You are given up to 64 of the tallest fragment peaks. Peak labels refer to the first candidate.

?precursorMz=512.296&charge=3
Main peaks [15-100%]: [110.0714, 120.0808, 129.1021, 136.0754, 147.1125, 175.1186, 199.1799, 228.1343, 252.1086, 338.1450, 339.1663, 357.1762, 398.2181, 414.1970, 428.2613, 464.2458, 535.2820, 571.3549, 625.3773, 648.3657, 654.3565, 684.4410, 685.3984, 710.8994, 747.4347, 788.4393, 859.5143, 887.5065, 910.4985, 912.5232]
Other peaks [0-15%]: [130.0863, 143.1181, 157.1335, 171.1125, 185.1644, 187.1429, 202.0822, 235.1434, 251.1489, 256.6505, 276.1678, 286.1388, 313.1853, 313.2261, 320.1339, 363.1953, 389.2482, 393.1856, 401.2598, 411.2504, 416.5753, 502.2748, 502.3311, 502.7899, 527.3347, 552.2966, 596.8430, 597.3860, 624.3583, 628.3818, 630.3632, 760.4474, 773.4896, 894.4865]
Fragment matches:
175.1186: y1+
276.1678: y2+
363.1953: y3+
464.2458: y4+
535.2820: y5+
648.3657: y6+
747.4347: y7+
910.4985: y8+
256.6505: b4++
625.3773: b5+
788.4393: b6+
887.5065: b7+
630.3632: b11++
597.3860: a5+
760.4474: a6+
859.5143: a7+
228.1343: internal IN
136.0754: immonium Y
Putative peptide: RINQIYVIATSTR, 99%
Calculated monoisotopic mass: 1533.8627 Da
Share of listed intensity explained: 45%
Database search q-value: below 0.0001
Measured neutral mass: 1533.866 Da

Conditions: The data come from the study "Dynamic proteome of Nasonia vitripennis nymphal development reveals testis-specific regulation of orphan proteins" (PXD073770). Source organism: Nasonia vitripennis. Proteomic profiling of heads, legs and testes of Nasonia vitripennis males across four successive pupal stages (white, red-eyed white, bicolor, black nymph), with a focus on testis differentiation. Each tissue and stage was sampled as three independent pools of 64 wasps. Protein cleavage by trypsin. The spectra were recorded on Q Exactive HF.